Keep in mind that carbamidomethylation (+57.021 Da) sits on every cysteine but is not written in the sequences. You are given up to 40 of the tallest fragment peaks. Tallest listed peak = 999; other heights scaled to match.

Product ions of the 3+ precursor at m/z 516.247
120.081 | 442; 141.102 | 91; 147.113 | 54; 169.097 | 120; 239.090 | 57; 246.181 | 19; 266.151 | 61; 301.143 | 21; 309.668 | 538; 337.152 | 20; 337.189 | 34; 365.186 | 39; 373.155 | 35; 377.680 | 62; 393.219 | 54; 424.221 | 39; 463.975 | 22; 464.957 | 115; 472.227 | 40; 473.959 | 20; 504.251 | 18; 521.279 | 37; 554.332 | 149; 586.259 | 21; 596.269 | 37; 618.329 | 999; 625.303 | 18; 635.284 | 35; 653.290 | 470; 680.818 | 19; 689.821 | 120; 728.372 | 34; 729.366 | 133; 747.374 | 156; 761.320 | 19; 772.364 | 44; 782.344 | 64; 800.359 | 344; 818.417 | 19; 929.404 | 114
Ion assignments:
147.113: y1 +K
246.181: y2 +V
393.219: y3 +M[+15.9949]
521.279: y4 +Q
618.329: y5 +P
309.668: y5 2+
747.374: y6 +E
689.821: y13 2+
169.097: b2 +AP
266.151: b3 +P
337.189: b4 +A
424.221: b5 +S
596.269: b7 +GD
653.290: b8 +G
800.359: b9 +F
929.404: b10 +E
504.251: y4-NH3
554.332: y5-CH4SO
729.366: y6-H2O
365.186: y6-H2O 2+
680.818: y13-H2O 2+
635.284: b8-H2O
782.344: b9-H2O
141.102: a2
772.364: a9
373.155: int(PQM[+15.9949])
472.227: int(PQM[+15.9949]V)
120.081: F immonium
Call: APPASGDGFEPQM[+15.9949]VK
Confidence: confident, 99%
Modifications: oxidation on M13 | Molecular formula: C67H103N17O23S | Calculated monoisotopic mass: 1545.7133 Da | Share of listed intensity explained: 91% | Source protein: Trafficking protein particle complex subunit 12 (TRAPPC12, Q8WVT3) | Position in protein: 167-181 | Precursor neutral mass: 1545.719 Da | Order not shown by the fragments: A1-P2, G6-D7

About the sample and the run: This sample is of Homo sapiens origin. Cleavage enzyme: trypsin. Fragmentation by HCD.